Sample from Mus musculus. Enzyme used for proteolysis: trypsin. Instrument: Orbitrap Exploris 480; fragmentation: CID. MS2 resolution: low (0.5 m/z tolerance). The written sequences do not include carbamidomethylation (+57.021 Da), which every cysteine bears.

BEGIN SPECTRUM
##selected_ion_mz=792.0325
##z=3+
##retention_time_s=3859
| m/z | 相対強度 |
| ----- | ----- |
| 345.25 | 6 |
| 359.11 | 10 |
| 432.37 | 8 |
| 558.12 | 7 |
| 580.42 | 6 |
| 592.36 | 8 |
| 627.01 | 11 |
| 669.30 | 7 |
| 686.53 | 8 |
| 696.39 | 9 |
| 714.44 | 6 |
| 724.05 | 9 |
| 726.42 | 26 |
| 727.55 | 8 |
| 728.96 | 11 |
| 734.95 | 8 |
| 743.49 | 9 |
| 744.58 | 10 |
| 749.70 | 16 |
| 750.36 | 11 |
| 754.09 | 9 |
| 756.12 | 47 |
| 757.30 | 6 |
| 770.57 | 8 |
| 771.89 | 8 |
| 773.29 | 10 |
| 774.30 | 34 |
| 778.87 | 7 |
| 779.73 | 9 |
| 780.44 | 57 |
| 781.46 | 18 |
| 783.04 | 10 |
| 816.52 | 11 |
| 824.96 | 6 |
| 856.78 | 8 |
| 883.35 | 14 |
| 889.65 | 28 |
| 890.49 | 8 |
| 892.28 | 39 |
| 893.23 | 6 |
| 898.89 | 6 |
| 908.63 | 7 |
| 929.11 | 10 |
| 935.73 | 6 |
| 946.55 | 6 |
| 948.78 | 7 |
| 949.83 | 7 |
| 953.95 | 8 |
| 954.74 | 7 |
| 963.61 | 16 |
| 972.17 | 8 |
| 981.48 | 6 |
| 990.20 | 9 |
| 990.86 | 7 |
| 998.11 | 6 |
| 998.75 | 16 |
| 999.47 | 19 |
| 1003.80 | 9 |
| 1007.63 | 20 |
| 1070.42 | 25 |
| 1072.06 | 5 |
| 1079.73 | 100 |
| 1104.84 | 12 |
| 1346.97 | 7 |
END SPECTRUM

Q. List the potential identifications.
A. GCCTIADHINGATNYFFSPTK, 99%

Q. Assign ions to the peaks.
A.
345.25  y3
432.37  y4
592.36  b5
627.01  b12-18^2+ or y17-18^3+
686.53  b13^2+
726.42  y6
727.55  y6 13C
743.49  b14^2+
750.36  a7
773.29  y20^3+
824.96  b15^2+
856.78  y15^2+
889.65  y7
890.49  y7 13C
892.28  y16^2+
948.78  y17^2+
972.17  b17^2+
990.20  y18-18^2+
999.47  y18^2+
1003.80  y8
1104.84  y9
1346.97  y12

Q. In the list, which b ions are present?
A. b5, b13, b14, b15 and b17.

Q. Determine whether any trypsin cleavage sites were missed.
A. No missed sites.

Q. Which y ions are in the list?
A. y3, y4, y6, y7, y8, y9, y12, y15, y16, y17, y18 and y20.